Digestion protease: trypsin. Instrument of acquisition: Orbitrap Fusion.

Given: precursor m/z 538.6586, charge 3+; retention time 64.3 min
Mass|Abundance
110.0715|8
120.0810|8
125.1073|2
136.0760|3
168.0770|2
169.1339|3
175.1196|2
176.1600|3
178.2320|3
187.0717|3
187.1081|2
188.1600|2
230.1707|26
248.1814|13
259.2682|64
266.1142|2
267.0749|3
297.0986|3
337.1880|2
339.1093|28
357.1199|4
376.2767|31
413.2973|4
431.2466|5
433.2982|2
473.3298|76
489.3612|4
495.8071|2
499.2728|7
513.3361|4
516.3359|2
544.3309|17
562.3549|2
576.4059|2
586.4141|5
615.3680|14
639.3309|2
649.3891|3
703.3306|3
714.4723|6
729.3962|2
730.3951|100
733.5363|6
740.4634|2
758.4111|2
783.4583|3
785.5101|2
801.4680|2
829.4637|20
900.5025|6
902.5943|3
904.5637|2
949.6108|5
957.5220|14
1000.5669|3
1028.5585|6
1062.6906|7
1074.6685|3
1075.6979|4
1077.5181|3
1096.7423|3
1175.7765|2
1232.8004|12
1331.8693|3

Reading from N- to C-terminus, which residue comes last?
It is lysine (K).

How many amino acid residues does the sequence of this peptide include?
It has 13 residues.

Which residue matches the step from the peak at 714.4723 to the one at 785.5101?
The residue mass of alanine (A) is 71.0371, which matches the gap of 71.0378.

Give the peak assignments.
376.2767 → y1
473.3298 → y2
586.4141 → y3
714.4723 → y5
785.5101 → y6
649.3891 → y12²⁺
431.2466 → b3
544.3309 → b4
615.3680 → b5
730.3951 → b6
829.4637 → b7
900.5025 → b8
957.5220 → b9
1028.5585 → b10
516.3359 → a4
801.4680 → a7
1000.5669 → a10
187.0717 → int. AD
230.1707 → cleaved tag

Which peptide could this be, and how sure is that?
[+229.1629]-SGGLADVAGALPK[+229.1629]
Confidence in the match: near certain

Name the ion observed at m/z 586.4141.
At m/z 586.4141: y3, corresponding to the last 3 residues (LPK), charge 1+.

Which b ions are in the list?
b3, b4, b5, b6, b7, b8, b9 and b10.

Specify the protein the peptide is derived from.
Glycogen synthase (glgA, P39125), residues 16 to 28.

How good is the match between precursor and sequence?
The error is -0.9 ppm, given a calculated m/z of 538.6591.